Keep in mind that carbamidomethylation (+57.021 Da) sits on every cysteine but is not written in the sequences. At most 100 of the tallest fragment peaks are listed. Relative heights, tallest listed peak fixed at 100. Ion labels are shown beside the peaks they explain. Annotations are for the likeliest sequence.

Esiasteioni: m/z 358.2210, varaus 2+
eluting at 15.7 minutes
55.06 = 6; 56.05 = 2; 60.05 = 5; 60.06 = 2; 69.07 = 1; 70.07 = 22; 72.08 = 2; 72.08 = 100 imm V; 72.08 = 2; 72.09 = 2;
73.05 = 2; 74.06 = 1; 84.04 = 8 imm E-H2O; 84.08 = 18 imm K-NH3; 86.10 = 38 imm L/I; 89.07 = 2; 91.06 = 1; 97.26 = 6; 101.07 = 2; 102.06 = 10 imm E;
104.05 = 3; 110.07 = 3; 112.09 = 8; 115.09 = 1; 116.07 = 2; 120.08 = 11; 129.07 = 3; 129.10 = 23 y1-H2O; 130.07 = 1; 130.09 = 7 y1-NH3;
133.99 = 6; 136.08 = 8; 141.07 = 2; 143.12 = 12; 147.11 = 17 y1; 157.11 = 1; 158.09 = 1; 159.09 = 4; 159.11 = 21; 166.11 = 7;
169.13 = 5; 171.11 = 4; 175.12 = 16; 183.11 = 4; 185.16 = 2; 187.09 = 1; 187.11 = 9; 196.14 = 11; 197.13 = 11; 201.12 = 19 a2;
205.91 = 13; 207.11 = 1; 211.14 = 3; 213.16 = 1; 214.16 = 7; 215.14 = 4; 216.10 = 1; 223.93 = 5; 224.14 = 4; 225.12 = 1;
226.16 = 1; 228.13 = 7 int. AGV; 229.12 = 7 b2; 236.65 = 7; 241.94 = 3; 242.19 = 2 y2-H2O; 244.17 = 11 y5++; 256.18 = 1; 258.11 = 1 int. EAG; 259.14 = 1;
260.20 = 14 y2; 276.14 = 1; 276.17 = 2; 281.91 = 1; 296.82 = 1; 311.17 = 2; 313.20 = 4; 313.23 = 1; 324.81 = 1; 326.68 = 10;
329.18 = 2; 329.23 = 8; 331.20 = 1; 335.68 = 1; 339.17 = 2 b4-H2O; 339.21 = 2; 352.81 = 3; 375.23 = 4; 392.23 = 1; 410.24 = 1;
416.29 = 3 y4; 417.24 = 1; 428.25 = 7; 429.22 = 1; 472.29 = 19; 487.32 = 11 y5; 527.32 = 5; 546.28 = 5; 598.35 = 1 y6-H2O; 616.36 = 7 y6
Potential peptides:
1. VEAGVIK - highly likely, 90%
Modifications: none | Elemental formula: C32H58N8O10 | Theoretical neutral mass: 714.4276 Da | Explained intensity: 46% | Protein match: Isoform 2 of All-trans-retinol dehydrogenase [NAD(+)] ADH7 (ADH7, P40394-2) | Position in protein: 23-29 | Taxon: Homo sapiens | Neutral mass: 714.427 Da

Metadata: Digestion enzyme: trypsin. The method of fragmentation was HCD.